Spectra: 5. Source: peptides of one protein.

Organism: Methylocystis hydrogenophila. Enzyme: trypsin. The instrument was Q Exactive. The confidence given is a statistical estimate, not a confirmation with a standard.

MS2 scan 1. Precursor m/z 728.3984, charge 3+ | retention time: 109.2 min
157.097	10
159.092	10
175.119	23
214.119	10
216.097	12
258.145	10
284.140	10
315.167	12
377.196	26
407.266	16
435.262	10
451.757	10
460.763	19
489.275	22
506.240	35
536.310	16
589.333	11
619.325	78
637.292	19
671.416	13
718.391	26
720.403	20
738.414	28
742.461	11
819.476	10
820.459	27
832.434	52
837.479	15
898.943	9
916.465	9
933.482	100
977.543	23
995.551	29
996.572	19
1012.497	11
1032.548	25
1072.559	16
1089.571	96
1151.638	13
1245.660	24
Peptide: QPILTANVTGVGVTNVLEAMR - 99%
Fragment matches: 175.12 is y1, 377.20 is y3, 506.24 is y4, 619.33 is y5, 718.39 is y6, 832.43 is y7, 933.48 is y8, 1032.55 is y9, 1089.57 is y10, 1245.66 is y12, 738.41 is b7, 837.48 is b8, 995.55 is b10, 1151.64 is b12, 435.26 is b4-NH3, 536.31 is b5-NH3, 720.40 is b7-H2O, 819.48 is b8-H2O, 820.46 is b8-NH3, 977.54 is b10-H2O, 157.10 is int(GV), 214.12 is int(NV), 216.10 is int(TN), 258.15 is int(VTG), 315.17 is int(NVT)

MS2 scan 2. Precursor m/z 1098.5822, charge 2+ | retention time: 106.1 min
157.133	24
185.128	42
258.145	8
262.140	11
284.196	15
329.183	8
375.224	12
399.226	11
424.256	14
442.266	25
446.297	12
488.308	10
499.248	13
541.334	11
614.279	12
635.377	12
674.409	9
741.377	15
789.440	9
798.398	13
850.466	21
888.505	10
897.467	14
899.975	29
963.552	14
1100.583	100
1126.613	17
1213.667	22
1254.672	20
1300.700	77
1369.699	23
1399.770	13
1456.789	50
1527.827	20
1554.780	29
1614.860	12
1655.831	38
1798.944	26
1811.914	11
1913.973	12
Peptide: ALVTGVTGQDGAYLSQFLLDK - 99%
Fragment matches: 262.14 is y2, 375.22 is y3, 488.31 is y4, 635.38 is y5, 850.47 is y7, 963.55 is y8, 1126.61 is y9, 1254.67 is y11, 1369.70 is y12, 1554.78 is y14, 1655.83 is y15, 1811.91 is y17, 185.13 is b2, 284.20 is b3, 442.27 is b5, 541.33 is b6, 424.26 is b5-H2O, 157.13 is a2, 258.15 is int(VTG), 329.18 is int(LSQ)

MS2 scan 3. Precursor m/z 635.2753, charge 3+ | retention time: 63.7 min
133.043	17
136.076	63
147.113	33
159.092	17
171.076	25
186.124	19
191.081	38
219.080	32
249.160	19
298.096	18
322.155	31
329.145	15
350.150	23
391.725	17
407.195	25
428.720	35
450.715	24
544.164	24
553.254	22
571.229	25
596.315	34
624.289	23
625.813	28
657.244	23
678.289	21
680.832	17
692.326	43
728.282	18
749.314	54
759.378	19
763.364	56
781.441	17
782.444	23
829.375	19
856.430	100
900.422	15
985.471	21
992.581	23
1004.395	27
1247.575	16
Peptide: DMC(+57.02)HIAFEHAGLDMEK - 99%
Fragment matches: 147.11 is y1, 407.20 is y3, 692.33 is y6, 763.36 is y7, 900.42 is y8, 450.72 is y8^2, 1247.58 is y11, 624.29 is y11^2, 680.83 is y12^2, 829.38 is y14^2, 553.25 is y14^3, 544.16 is b4, 657.24 is b5, 728.28 is b6, 1004.40 is b8, 571.23 is b9^2, 749.31 is b13^2, 219.08 is a2, 298.10 is int(C(+57.02)H), 133.04 is imm C(cam)

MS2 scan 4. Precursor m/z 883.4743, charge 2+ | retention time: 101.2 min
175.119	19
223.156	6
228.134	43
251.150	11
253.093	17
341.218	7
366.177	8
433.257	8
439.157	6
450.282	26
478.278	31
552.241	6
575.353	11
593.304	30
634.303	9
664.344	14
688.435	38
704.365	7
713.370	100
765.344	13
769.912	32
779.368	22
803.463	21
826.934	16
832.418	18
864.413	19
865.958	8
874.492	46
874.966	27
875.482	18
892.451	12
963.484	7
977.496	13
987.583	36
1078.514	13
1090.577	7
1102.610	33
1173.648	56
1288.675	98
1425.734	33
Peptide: LNLHDADLADLSSLLR - 99%
Fragment matches: 175.12 is y1, 575.35 is y5, 688.44 is y6, 803.46 is y7, 874.49 is y8, 987.58 is y9, 1102.61 is y10, 1173.65 is y11, 1288.68 is y12, 1425.73 is y13, 713.37 is y13^2, 769.91 is y14^2, 826.93 is y15^2, 228.13 is b2, 341.22 is b3, 478.28 is b4, 593.30 is b5, 664.34 is b6, 779.37 is b7, 892.45 is b8, 963.48 is b9, 1078.51 is b10, 704.37 is y13-H2O^2, 450.28 is a4, 874.97 is precursor-NH3^2, 223.16 is int(LH-CO), 251.15 is int(LH), 253.09 is int(HD), 366.18 is int(LHD), 439.16 is int(HDAD)

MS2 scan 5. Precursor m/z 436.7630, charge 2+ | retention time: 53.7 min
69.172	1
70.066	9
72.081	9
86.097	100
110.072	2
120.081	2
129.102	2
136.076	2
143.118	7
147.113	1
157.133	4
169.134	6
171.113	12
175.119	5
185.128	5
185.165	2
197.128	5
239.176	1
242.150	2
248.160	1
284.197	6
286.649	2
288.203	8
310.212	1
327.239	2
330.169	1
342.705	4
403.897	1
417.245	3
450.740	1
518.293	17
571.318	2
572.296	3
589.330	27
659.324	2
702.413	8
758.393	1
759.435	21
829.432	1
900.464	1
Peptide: LGLATELR - 99%
Fragment matches: 175.12 is y1, 288.20 is y2, 417.25 is y3, 518.29 is y4, 589.33 is y5, 702.41 is y6, 759.44 is y7, 171.11 is b2, 284.20 is b3, 571.32 is y5-H2O, 342.71 is y6-H2O^2, 143.12 is a2, 157.13 is int(LA-CO), 185.13 is int(LA), 242.15 is int(GLA), 86.10 is imm L/I
Probable second peptide in the scan: VPVIAAVSPHYR/3 at m/z 436.92, with 197.13 is b2, 572.30 is y4, 659.32 is y5, 758.39 is y6, 829.43 is y7, 900.46 is y8

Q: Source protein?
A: GDP-mannose 4,6-dehydratase (gmd, A0A3G8M7U0, Methylocystis rosea).

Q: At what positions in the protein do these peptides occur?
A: ALVTGVTGQDGAYLSQFLLDK (5-25), LNLHDADLADLSSLLR (55-70), QPILTANVTGVGVTNVLEAMR (95-115), LGLATELR (205-212), DMCHIAFEHAGLDMEK (256-271).

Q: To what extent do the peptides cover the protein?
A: 82 of 327 residues; coverage 25%.